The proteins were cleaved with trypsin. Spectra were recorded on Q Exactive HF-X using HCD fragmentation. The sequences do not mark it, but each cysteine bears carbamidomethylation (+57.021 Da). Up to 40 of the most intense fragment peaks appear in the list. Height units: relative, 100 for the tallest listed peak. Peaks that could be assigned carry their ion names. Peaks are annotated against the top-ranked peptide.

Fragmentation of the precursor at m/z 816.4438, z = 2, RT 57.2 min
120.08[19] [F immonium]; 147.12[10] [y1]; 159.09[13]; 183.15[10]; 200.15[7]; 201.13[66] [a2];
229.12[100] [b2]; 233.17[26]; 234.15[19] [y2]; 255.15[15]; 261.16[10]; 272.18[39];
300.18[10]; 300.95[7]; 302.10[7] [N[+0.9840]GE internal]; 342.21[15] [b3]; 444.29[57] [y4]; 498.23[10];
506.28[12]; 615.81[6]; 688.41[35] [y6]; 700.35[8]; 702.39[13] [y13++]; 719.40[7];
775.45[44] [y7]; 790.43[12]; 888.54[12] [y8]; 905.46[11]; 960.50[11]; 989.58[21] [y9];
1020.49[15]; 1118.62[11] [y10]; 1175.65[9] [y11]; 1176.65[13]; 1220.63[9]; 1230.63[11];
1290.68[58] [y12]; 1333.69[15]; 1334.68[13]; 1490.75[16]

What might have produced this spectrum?
DLIN[+0.9840]GETISPFPISK
Chance of being right: 98%

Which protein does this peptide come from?
Tyrosine-protein phosphatase (CKN69_01925, A0A7Z8D1G4, Carnobacterium divergens), residues 231 to 245.

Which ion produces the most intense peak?
m/z 229.12: b2, the first 2 residues (DL), charge 1+.

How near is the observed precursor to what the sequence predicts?
The theoretical m/z is 816.4300, which gives an error of +16.9 ppm.

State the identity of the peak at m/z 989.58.
The peak at m/z 989.58 is assigned to y9, which represents the last 9 residues (TISPFPISK), charge 1+.